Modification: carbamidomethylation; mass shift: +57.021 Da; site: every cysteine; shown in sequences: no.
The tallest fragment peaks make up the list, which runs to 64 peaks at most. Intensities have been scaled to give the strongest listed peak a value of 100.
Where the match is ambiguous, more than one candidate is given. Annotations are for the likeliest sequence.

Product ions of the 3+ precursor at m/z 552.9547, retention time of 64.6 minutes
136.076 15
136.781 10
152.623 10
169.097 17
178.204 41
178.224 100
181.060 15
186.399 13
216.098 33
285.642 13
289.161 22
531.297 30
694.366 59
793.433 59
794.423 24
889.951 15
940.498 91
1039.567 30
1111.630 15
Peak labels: y3 = 289.161, y4 = 531.297, y5 = 694.366, y6 = 793.433, y7 = 940.498, y8 = 1039.567, b2 = 216.098, int(PA) = 169.097, Y immonium = 136.076
Proposed sequence: SQFSPAVFVYK[GG]GGR, probability 99%
Modifications: a diglycine remnant of ubiquitin on K11
Chemical formula: C76H113N21O21
Precursor error: +0.2 ppm
Matched intensity: 58%
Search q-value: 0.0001
Precursor neutral mass: 1655.842 Da

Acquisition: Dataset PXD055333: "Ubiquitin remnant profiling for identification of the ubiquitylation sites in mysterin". Sample organism: Homo sapiens. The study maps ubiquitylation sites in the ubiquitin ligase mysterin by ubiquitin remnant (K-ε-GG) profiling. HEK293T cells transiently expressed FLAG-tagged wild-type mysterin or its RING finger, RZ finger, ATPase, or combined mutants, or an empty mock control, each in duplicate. Sample conditions: strain: HEK293T; material: cells; genotype: mysterin RING finger and RZ finger mutant (H4014N/H4509A) overexpression; extract: K-ε-GG ubiquitin remnant peptide enrichment. Proteins were proteolysed with trypsin. Data were collected with HCD fragmentation on Orbitrap Fusion Lumos.